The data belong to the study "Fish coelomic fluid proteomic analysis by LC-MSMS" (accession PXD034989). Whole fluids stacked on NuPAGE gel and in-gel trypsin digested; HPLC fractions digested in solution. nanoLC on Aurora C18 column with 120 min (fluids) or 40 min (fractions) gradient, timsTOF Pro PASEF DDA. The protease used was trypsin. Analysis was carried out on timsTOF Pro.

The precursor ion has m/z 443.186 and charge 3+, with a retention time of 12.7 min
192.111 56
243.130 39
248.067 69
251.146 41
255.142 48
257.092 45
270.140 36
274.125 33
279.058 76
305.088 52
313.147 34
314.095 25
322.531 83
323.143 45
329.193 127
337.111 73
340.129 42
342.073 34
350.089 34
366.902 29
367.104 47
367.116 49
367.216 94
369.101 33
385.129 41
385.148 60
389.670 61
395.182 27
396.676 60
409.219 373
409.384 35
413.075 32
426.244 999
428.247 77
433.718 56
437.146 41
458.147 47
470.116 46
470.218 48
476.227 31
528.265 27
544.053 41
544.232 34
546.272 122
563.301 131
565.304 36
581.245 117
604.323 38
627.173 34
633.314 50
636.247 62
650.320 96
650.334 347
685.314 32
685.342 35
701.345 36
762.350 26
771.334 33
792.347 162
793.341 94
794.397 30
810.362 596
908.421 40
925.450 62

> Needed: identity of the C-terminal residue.
Arginine (R).

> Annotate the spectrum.
329.193 y3 +GPR; 426.244 y4 +P; 563.301 y5 +H; 650.334 y6 +S; 810.362 y7 +C(cam); 255.142 y2-NH3; 409.219 y4-NH3; 546.272 y5-NH3; 633.314 y6-NH3; 792.347 y7-H2O; 793.341 y7-NH3; 396.676 y7-H2O²⁺; 248.067 a2; 243.130 internal-EI; 367.116 internal-C(cam)SH-H2O; 385.129 internal-C(cam)SH

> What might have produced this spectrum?
DC(cam)EIC(cam)SHPGPR, 98%

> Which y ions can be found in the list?
y3, y4, y5, y6 and y7.

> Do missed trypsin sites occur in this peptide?
It has none.

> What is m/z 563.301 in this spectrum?
m/z 563.301 corresponds to y5, i.e. the last 5 residues (HPGPR), charge 1+.